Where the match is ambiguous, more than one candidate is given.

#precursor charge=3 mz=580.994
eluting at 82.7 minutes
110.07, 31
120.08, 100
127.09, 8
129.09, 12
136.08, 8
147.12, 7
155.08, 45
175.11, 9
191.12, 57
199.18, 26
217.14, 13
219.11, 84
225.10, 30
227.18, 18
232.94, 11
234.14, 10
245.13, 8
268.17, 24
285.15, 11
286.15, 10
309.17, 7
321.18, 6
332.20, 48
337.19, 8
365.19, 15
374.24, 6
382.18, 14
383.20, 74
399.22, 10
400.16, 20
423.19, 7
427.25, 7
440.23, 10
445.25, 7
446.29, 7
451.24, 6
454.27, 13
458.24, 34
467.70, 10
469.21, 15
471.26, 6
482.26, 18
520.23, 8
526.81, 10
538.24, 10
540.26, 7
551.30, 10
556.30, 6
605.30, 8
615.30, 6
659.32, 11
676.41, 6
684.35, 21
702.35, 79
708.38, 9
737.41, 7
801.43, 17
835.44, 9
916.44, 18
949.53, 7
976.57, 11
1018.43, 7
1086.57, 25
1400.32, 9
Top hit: AFILIPGIDVPFHSSK
P(correct): 0.99
Chemical formula: C84H129N19O21; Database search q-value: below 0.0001; Source protein: 3-oxoacyl-(Acyl-carrier-protein) synthase (Cgl2495, Q8NMS0); Protein positions: 1499-1514; Residues the ladder does not order: A1-F2, L4-P6, G7-I8, H13-K16
Peak annotations: y4 (458.24), y5 (605.30), y6 (702.35), y7 (801.43), y8 (916.44), y10 (1086.57), b2 (219.11), b3 (332.20), y4-H2O (440.23), y6-H2O (684.35), a2 (191.12), int. PG-CO (127.09), int. PG (155.08), int. PF (245.13), int. IPG (268.17), int. PGID (383.20), int. PGIDV (482.26), H immonium (110.07), F immonium (120.08)

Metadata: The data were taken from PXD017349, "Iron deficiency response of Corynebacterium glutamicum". Taxon: Corynebacterium glutamicum ATCC 13032. Conditions of this sample: strain: ATCC 13032; genotype: wild type; material: cells; medium: glucose minimal medium; time: late exponential phase; treatment: regular iron; dose: 36 µM iron. Digestion protease: trypsin. Acquired on TripleTOF 6600.